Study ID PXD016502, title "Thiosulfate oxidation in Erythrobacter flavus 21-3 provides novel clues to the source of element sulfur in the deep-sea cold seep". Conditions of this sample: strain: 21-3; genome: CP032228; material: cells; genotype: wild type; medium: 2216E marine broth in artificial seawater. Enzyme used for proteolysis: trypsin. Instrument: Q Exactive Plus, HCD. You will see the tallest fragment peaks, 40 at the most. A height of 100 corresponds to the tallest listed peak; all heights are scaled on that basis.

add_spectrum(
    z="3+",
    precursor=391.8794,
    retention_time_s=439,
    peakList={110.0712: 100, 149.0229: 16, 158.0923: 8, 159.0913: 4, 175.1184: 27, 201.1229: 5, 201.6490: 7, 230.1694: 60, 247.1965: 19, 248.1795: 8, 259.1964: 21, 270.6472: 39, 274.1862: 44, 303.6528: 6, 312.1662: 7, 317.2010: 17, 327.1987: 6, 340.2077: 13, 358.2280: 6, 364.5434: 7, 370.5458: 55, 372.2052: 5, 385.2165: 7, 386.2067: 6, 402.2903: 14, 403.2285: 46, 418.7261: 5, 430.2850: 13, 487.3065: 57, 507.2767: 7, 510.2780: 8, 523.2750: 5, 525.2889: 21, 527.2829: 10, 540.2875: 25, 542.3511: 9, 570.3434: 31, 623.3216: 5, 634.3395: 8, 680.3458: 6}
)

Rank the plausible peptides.
(+229.16)-SIGM(+15.99)HEVR
Probability correct: 0.99

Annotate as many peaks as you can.
imm H = 110.0712, y1-NH3 = 158.0923, y1 = 175.1184, tag ion = 230.1694, y4++ = 270.6472, y2 = 274.1862, b1 = 317.2010, p-CH4SO+++ = 370.5458, y3-H2O = 385.2165, b5++ = 386.2067, a2 = 402.2903, y3 = 403.2285, b2 = 430.2850, b3 = 487.3065, y4 = 540.2875, b4-CH4SO = 570.3434, y5-CH4SO = 623.3216, b4 = 634.3395, y6-CH4SO = 680.3458

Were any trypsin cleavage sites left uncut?
Zero missed sites.

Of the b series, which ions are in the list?
b1, b2, b3, b4 and b5.

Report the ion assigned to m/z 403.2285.
The signal at m/z 403.2285 is annotated y3: the last 3 residues (EVR), charge 1+.